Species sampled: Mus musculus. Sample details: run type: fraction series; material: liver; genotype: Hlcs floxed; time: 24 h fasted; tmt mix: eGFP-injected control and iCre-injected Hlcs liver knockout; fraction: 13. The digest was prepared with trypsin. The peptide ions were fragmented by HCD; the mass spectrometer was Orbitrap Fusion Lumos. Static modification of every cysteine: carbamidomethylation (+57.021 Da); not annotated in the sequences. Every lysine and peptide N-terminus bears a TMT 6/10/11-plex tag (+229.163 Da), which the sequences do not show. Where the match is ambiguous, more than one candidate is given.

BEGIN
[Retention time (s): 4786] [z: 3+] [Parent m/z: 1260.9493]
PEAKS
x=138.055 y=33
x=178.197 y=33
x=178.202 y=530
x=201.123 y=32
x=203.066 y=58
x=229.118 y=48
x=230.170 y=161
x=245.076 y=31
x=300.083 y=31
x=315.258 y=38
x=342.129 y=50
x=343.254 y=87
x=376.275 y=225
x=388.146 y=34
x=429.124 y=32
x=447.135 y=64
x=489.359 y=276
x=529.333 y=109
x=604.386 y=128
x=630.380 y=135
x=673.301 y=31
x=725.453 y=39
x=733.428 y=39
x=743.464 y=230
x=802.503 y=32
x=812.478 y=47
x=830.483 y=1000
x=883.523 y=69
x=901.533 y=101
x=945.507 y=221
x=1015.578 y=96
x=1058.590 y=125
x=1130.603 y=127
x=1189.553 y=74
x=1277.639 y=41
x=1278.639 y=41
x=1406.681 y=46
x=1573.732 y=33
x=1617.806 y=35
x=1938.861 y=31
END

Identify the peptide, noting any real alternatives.
LWTLSANDM[+15.9949]EDDSVDLIDSDELLDPEDLK
Conf.: 99%

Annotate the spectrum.
201.123,internal-LS
203.066,internal-DS
229.118,internal-DL
230.170,cleaved tag
245.076,internal-ED
315.258,a1
342.129,internal-DPE
343.254,b1
376.275,y1
388.146,internal-SAND
447.135,internal-EDDS
489.359,y2
529.333,b2
604.386,y3
630.380,b3
725.453,b4-H2O
733.428,y4
743.464,b4
812.478,b5-H2O
883.523,b6-H2O
901.533,b6
945.507,y6
1015.578,b7
1058.590,y7
1130.603,b8
1277.639,b9
1278.639,b9 13C
1406.681,b10
1617.806,y12

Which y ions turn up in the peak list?
y1, y2, y3, y4, y6, y7 and y12.

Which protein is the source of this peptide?
Anamorsin (Ciapin1, Q8WTY4), residues 195 to 223.

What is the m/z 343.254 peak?
The peak at m/z 343.254 is the ion b1, which here means the first residue (L), charge 1+.